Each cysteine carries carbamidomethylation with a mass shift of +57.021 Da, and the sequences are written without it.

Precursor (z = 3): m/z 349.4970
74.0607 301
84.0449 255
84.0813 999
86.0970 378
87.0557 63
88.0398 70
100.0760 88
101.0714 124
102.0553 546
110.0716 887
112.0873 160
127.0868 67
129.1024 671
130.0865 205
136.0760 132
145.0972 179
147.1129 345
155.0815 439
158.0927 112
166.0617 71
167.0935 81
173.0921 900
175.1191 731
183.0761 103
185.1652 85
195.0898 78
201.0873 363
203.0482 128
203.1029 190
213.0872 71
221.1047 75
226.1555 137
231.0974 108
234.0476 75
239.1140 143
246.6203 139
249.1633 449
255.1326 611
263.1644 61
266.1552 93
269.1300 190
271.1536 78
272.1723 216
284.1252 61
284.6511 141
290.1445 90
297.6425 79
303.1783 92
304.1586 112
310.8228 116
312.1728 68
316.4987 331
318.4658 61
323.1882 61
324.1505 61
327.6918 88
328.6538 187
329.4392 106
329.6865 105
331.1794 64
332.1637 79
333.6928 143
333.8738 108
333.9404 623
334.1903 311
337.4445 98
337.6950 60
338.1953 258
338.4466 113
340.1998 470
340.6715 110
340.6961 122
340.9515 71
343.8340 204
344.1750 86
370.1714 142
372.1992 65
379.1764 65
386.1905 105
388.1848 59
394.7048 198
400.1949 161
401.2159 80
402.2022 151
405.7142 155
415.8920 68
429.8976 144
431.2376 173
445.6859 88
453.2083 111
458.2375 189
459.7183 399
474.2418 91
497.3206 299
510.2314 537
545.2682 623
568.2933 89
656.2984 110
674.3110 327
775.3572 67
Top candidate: NREHGYDR
Assignment confidence: 99%
Theoretical neutral mass: 1045.4690 Da; Measured neutral mass: 1045.469 Da; Stretches of unproven order: N1-R2
Fragment matches: 175.1191 -> y1, 290.1445 -> y2, 453.2083 -> y3, 510.2314 -> y4, 324.1505 -> y5^2, 271.1536 -> b2, 400.1949 -> b3, 269.1300 -> b4^2, 297.6425 -> b5^2, 379.1764 -> b6^2, 158.0927 -> y1-NH3, 370.1714 -> b6-H2O^2, 87.0557 -> a1, 372.1992 -> a3, 84.0449 -> Imm-E-H2O, 88.0398 -> Imm-D, 102.0553 -> Imm-E, 110.0716 -> Imm-H, 112.0873 -> Imm-R-NH3, 136.0760 -> Imm-Y

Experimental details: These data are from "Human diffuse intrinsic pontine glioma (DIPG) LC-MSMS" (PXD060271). Sample organism: Homo sapiens. Sample conditions: material: cells; extract: anti-Flag immunoprecipitation. Proteins were proteolysed with trypsin. MS instrument: Q Exactive HF | fragmentation: HCD.